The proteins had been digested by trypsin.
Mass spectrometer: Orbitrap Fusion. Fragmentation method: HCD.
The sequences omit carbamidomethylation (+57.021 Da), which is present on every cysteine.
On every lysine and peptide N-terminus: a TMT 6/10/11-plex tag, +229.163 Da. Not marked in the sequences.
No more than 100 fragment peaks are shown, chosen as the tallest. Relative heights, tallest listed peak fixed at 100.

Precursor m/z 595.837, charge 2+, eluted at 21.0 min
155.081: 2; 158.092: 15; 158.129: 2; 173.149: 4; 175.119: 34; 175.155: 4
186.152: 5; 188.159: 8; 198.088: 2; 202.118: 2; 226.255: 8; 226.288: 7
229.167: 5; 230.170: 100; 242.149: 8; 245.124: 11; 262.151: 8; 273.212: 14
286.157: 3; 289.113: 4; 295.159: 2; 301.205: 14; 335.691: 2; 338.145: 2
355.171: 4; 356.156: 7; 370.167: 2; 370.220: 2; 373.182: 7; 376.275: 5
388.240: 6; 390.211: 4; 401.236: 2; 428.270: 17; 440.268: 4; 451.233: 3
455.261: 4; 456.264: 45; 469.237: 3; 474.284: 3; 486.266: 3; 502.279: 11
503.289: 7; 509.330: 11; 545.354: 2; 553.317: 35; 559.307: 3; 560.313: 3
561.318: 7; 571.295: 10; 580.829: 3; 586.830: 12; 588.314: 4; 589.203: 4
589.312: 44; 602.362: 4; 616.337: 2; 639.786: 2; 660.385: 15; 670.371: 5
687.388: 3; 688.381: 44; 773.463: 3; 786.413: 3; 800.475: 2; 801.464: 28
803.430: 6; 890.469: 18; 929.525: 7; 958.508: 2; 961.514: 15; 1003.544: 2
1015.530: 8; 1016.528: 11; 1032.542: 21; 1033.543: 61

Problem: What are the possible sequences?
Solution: ASNSVLQSR
Confidence: very strong, 99%

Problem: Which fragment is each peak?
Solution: 158.092 y1-NH3; 175.119 y1; 230.170 whole tag; 245.124 y2-NH3; 262.151 y2; 273.212 a1; 289.113 internal SNS; 301.205 b1; 373.182 y3-NH3; 388.240 b2; 390.211 y3; 474.284 a3; 486.266 y4-NH3; 502.279 b3; 503.289 y4; 561.318 a4; 571.295 b4-H2O; 586.830 parent-H2O²⁺; 589.312 b4; 602.362 y5; 660.385 a5; 670.371 b5-H2O; 688.381 b5; 786.413 y7-NH3; 801.464 b6; 803.430 y7; 890.469 y8; 929.525 b7

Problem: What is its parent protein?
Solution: Myocardin-related transcription factor B (MRTFB, Q9ULH7), residues 820 to 828.

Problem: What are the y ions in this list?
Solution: y1, y2, y3, y4, y5, y7 and y8.